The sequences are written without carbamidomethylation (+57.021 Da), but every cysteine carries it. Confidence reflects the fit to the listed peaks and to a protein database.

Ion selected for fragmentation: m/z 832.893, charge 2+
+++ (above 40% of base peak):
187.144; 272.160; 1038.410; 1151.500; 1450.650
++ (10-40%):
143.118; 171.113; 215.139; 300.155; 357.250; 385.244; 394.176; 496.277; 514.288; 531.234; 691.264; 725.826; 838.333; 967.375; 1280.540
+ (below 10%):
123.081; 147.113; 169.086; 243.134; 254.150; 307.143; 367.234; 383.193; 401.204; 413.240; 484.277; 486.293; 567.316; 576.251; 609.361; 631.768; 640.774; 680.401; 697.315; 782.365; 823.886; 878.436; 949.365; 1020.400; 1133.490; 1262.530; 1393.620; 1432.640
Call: TIGLELAEFCHSCK (confidence 99%)
Modifications: only the fixed ones; Order taken from the database: none
Fragment assignments: a2 = 187.144 | y8 = 1038.410 | b3 = 272.160 | y9 = 1151.500 | y12 = 1450.650 | y10 = 1280.540 | b2 = 215.139 | y7 = 967.375 | y12(2+) = 725.826 | y6 = 838.333 | y5 = 691.264 | int(IG) = 171.113 | int(GLE) = 300.155 | b5-H2O = 496.277 | y4 = 531.234 | a4 = 357.250 | y3 = 394.176 | int(IG-CO) = 143.118 | b4 = 385.244 | b5 = 514.288 | int(IGLE) = 413.240 | y2 = 307.143 | y10-H2O = 1262.530 | y10(2+) = 640.774 | y9(2+) = 576.251 | b6-H2O = 609.361 | int(LE) = 243.134 | y11(2+) = 697.315 | y7-H2O = 949.365 | y1 = 147.113 | b7-H2O = 680.401 | y10-H2O(2+) = 631.768 | a5 = 486.293 | y11 = 1393.620 | b4-H2O = 367.234 | y8-H2O = 1020.400 | b3-H2O = 254.150 | y13(2+) = 782.365 | y12-H2O = 1432.640 | y9-H2O = 1133.490 | p-H2O(2+) = 823.886

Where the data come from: The origin of the sample is Xenopus laevis. The peptides come from proteins digested with trypsin. Instrument | Q Exactive.